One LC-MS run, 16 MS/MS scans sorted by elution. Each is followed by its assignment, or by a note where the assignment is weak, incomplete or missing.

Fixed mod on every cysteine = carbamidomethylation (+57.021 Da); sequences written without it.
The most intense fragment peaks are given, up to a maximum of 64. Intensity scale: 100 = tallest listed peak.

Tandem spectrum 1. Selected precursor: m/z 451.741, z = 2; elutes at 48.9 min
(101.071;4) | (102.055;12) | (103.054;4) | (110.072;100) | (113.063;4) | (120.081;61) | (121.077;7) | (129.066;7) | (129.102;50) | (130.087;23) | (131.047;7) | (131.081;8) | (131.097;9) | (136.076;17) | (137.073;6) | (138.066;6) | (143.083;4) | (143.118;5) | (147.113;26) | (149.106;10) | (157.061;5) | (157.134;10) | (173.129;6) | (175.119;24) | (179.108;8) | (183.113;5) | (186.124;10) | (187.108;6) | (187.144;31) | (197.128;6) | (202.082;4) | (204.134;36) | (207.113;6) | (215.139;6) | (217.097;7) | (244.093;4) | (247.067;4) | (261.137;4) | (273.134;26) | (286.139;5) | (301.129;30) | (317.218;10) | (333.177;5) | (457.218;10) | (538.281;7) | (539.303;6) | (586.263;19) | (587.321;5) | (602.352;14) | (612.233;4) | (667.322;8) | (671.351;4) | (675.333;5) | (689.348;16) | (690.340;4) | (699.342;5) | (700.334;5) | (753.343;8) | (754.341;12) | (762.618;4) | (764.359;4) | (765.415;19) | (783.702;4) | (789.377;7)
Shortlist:
* HYGVEIGK 99%
Matched peaks: 102.06 = Imm-E, 110.07 = Imm-H, 129.10 = y1-18, 130.09 = y1-17, 136.08 = Imm-Y, 147.11 = y1, 186.12 = y2-18, 187.11 = y2-17, 204.13 = y2, 273.13 = a2, 286.14 = int. GVE, 301.13 = b2, 317.22 = y3, 457.22 = b4, 586.26 = b5, 602.35 = y6, 671.35 = a6, 699.34 = b6, 765.42 = y7

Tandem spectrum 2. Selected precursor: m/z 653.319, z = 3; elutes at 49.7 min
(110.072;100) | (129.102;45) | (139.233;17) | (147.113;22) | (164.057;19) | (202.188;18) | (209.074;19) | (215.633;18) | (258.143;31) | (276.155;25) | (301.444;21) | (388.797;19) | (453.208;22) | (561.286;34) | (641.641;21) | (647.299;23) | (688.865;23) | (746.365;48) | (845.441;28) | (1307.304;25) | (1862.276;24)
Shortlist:
* HSEVKDEGTQVNAGIDEK isolated at M+2 90%
Matched peaks: 110.07 = Imm-H, 129.10 = y1-18, 147.11 = y1, 258.14 = y2-18, 276.16 = y2, 453.21 = b4, 561.29 = y5, 746.37 = y7, 845.44 = y8

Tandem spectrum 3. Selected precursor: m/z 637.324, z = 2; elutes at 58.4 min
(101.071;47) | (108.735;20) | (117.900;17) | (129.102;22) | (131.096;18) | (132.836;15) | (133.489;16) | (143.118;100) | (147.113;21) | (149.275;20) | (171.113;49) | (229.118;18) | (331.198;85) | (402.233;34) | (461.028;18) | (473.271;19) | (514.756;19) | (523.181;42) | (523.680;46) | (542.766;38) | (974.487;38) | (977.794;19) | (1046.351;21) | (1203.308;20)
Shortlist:
* AVQSGDLEAAPSK isolated at M+1 95%
* AVQ[+0.9840]SGDLEAAPSK 5%
Deamidation and a 13C precursor both add about 1 Da.
Matched peaks for the first candidate: 101.07 = Imm-Q, 129.10 = y1-18, 143.12 = a2, 147.11 = y1, 171.11 = b2, 229.12 = int. DL, 331.20 = y3, 402.23 = y4, 473.27 = y5, 542.77 = y11-18^2+, 974.49 = y10

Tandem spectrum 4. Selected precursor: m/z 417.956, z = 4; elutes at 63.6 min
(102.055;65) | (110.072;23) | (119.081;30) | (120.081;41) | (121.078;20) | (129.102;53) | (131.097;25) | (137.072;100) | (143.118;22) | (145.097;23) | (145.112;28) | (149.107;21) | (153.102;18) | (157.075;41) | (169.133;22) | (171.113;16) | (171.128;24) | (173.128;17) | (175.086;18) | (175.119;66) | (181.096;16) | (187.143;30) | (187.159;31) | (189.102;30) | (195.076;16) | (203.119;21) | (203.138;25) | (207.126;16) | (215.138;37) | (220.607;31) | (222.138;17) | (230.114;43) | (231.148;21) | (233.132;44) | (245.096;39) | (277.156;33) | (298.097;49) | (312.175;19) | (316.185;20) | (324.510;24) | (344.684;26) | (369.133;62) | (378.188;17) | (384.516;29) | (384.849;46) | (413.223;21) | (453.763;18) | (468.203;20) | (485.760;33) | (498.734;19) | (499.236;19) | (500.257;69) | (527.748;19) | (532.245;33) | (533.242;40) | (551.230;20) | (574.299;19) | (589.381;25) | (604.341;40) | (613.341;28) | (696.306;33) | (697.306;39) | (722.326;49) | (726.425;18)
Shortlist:
* CHAVTEPM[+15.9949]IISTHR isolated at M+1 99%
Matched peaks: 102.06 = Imm-E, 110.07 = Imm-H, 175.12 = y1, 298.10 = b2, 312.18 = y2, 369.13 = b3, 413.22 = y3, 453.76 = y8-64^2+, 468.20 = b4, 485.76 = y8^2+, 500.26 = y4, 613.34 = y5, 726.43 = y6

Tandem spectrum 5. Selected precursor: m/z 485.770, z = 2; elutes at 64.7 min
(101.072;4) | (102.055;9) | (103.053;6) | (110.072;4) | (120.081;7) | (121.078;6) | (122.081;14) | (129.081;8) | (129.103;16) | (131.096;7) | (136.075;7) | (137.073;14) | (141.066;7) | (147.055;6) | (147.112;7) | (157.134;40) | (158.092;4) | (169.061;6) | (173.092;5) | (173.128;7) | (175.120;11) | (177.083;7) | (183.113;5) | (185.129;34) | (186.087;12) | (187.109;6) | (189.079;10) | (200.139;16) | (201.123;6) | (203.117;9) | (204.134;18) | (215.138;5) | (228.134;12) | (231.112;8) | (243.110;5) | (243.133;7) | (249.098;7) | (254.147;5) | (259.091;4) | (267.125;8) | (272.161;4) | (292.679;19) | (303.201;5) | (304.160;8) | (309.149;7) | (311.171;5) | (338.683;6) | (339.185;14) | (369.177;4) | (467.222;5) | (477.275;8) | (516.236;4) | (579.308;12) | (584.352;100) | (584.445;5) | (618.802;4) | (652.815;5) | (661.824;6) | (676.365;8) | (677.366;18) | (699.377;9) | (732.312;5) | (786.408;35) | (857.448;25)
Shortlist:
* IASDPAQLR 99%
Matched peaks: 101.07 = Imm-Q, 157.13 = a2, 158.09 = y1-17, 175.12 = y1, 185.13 = b2, 254.15 = b3-18, 272.16 = b3, 292.68 = y5^2+, 369.18 = b4-18, 584.35 = y5, 699.38 = y6, 786.41 = y7, 857.45 = y8

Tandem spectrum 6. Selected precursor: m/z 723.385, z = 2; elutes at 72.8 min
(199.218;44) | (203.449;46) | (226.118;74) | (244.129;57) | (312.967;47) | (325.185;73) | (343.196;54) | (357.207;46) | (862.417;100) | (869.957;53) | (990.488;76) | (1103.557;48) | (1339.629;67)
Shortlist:
* VGSVIQTQN[+0.9840]GNTVK 65%
* VGSVIQTQNGN[+0.9840]TVK 15%
* VGSVIQTQ[+0.9840]NGNTVK 5%
These differ only in where the modification sits.
Matched peaks for the first candidate: 226.12 = b3-18, 244.13 = b3, 325.19 = b4-18, 343.20 = b4, 862.42 = y8, 990.49 = y9, 1103.56 = y10

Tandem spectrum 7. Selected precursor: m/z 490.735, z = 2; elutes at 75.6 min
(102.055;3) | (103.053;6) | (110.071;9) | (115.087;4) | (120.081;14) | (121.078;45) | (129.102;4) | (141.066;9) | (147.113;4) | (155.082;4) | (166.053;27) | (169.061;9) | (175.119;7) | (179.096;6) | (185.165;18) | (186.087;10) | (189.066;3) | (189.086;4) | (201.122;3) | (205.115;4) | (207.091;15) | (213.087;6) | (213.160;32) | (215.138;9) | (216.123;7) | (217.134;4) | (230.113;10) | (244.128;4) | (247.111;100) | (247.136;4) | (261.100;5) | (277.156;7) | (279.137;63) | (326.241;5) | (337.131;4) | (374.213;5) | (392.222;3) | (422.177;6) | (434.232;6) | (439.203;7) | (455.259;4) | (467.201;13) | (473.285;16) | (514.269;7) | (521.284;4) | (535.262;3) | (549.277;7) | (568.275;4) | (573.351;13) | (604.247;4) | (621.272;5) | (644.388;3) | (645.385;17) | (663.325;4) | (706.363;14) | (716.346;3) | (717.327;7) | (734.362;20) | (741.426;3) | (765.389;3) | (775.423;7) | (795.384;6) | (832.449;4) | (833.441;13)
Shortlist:
* ANSGHPGLPM 55%
Matched peaks: 110.07 = Imm-H, 169.06 = b2-17, 186.09 = b2, 247.11 = y2, 439.20 = a5, 467.20 = b5, 514.27 = y5, 604.25 = b7-17, 621.27 = b7, 706.36 = a8, 716.35 = b8-18, 717.33 = b8-17, 734.36 = b8, 795.38 = y8

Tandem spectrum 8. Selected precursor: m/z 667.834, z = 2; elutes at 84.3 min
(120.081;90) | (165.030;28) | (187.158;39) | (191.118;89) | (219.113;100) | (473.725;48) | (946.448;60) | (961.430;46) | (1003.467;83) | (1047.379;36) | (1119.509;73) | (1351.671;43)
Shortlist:
* AFLGPDQSATEAK 90%
Matched peaks: 120.08 = Imm-F, 191.12 = a2, 219.11 = b2, 473.73 = y9^2+, 946.45 = y9, 1003.47 = y10

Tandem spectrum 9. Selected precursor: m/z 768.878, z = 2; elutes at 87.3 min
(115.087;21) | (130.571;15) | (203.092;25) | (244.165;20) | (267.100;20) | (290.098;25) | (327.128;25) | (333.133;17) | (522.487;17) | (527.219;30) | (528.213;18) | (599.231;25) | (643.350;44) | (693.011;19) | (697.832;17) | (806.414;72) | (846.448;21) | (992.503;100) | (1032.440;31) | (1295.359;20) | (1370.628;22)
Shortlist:
* AASDSIWYGADRPK 90%
Matched peaks: 115.09 = a2, 244.17 = y2, 290.10 = int. SDS, 327.13 = b4-18, 643.35 = y6, 697.83 = y12^2+, 806.41 = y7

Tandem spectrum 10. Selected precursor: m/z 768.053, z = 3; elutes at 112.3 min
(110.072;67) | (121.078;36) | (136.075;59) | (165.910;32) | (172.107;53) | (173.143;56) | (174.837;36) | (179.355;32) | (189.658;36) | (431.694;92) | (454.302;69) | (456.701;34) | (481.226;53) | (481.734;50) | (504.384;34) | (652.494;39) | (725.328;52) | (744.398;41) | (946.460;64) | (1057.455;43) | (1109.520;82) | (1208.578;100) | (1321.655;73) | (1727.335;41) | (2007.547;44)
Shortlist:
* QATADGAQHVIVYSDNNLVER isolated at M+2 90%
Matched peaks: 110.07 = Imm-H, 136.08 = Imm-Y, 172.11 = a2, 431.69 = b9-18^2+, 481.23 = b10-18^2+, 725.33 = b8-18, 744.40 = y6, 946.46 = y8, 1109.52 = y9, 1208.58 = y10, 1321.66 = y11

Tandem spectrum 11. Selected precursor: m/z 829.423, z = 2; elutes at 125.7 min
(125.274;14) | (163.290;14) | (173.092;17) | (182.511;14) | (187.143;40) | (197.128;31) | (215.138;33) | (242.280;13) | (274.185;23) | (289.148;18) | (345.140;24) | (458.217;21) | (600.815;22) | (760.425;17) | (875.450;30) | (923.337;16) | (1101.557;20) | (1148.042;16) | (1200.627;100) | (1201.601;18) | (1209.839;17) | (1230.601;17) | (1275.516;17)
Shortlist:
* LTAGDPDLDTTAQALR 90%
Matched peaks: 173.09 = int. TA, 187.14 = a2, 197.13 = b2-18, 215.14 = b2, 345.14 = int. TAGD, 458.22 = b5, 600.82 = y11^2+, 760.43 = y7, 875.45 = y8, 1200.63 = y11

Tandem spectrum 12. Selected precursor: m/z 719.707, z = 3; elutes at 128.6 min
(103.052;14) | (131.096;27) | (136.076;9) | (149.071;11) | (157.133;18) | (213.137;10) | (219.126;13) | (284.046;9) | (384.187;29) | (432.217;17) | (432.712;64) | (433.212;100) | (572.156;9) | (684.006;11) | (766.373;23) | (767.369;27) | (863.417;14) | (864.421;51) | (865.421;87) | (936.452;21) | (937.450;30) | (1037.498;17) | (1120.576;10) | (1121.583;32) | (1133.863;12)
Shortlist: unidentified

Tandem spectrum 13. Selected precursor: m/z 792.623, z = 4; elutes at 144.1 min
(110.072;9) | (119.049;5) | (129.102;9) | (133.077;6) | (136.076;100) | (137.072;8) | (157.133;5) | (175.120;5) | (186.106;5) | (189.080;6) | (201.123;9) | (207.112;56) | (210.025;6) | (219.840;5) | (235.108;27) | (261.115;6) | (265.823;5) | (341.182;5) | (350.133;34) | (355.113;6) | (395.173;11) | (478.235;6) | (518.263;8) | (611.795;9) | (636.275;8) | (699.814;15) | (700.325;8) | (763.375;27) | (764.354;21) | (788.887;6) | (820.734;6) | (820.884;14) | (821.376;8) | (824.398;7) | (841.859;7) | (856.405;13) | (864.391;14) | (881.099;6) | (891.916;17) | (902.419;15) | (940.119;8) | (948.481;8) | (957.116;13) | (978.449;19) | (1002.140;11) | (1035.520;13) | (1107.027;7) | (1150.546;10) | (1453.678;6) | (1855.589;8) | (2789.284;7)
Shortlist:
* YADLLDQHADELAALETM[+15.9949]DSGKPYEQAR isolated at M+1 98%
Matched peaks: 110.07 = Imm-H, 136.08 = Imm-Y, 175.12 = y1, 207.11 = a2, 235.11 = b2, 350.13 = b3, 518.26 = y9^2+, 636.28 = b11^2+, 699.81 = y12^2+, 763.38 = y6, 764.35 = y13^2+, 788.89 = y14-64^2+, 820.88 = y14^2+, 824.40 = y15-64^2+, 856.41 = y15^2+, 864.39 = y23^3+, 891.92 = y16^2+, 948.48 = y8, 1035.52 = y9, 1150.55 = y10

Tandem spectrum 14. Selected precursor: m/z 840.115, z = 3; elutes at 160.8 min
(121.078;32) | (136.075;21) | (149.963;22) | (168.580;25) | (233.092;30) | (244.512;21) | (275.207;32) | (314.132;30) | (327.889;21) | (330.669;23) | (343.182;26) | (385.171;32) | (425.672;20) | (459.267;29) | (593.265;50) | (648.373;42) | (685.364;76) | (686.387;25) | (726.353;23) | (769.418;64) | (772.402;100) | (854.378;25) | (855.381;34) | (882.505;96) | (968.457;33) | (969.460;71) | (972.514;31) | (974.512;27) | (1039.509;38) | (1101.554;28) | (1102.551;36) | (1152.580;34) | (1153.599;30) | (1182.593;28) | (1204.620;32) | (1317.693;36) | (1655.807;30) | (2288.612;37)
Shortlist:
* KVDLYENGTIAIVETVSPELGNR isolated at M+1 90%
Matched peaks: 136.08 = Imm-Y, 314.13 = int. SPE, 343.18 = y6^2+, 459.27 = y4, 685.36 = y6, 772.40 = y7, 972.51 = y9, 1101.55 = y10, 1102.55 = y10 isotope, 1204.62 = b11, 1317.69 = b12

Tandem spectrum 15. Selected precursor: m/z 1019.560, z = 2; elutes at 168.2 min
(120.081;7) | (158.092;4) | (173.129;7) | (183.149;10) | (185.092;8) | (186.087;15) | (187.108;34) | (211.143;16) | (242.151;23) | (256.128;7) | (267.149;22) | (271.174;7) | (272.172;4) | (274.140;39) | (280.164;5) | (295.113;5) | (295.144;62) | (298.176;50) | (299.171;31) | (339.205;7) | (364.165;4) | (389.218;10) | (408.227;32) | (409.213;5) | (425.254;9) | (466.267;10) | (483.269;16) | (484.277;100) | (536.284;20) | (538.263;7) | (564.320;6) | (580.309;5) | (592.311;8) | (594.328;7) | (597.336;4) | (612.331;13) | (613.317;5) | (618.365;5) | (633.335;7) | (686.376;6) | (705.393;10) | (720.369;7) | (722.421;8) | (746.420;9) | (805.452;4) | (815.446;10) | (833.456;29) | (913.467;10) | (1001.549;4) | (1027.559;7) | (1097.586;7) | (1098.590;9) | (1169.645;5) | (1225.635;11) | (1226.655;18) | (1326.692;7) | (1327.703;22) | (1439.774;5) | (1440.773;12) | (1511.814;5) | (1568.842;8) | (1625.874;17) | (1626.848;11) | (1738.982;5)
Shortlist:
* NALLGGALTGAALSLTEPNPR isolated at M+2 90%
Matched peaks: 158.09 = a2, 186.09 = b2, 271.17 = a3, 272.17 = y2, 299.17 = b3, 483.27 = y4, 580.31 = b7-17, 597.34 = b7, 613.32 = y12^2+, 913.47 = y8, 1097.59 = y10, 1098.59 = y10 isotope, 1225.64 = y12, 1326.69 = y13, 1327.70 = y13 isotope, 1439.77 = y14, 1440.77 = y14 isotope

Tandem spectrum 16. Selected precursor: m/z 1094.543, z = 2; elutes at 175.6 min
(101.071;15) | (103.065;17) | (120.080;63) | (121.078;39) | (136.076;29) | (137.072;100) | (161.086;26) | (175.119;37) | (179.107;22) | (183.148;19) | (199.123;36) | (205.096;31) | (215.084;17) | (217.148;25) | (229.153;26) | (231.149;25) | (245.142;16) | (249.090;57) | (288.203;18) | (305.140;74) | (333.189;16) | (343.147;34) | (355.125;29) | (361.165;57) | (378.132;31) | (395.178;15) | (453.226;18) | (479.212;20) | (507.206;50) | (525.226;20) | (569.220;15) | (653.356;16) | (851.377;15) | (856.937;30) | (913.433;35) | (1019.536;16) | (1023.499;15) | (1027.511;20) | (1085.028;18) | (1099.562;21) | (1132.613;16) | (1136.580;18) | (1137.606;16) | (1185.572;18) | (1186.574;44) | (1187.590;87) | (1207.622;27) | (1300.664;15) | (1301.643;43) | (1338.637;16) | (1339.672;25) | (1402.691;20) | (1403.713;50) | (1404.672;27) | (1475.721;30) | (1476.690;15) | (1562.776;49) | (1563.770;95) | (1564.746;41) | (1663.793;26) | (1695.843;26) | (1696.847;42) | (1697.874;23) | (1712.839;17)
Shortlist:
* M[+15.9949]TELPFLMAIEDVFSITGR isolated at M+2 30%
* MTELPFLM[+15.9949]AIEDVFSITGR isolated at M+2 5%
These differ only in where the modification sits.
Matched peaks for the first candidate: 120.08 = Imm-F, 175.12 = y1, 249.09 = b2, 333.19 = y3, 378.13 = b3, 1023.50 = y9, 1085.03 = precursor-17^2+, 1136.58 = y10, 1207.62 = y11

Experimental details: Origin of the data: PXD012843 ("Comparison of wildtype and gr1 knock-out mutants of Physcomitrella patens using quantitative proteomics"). Sample organism: Physcomitrium patens. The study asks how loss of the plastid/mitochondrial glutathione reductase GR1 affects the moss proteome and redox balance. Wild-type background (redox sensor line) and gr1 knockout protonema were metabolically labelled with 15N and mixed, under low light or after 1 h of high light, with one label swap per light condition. Recorded for this sample: material: protonema; treatment: high light; time: 1 h; mixed genotypes: wild type background (plastid roGFP2 sensor line) and gr1 knockout. Protease: trypsin. The fragmentation method was HCD, and the measurements were made on Q Exactive.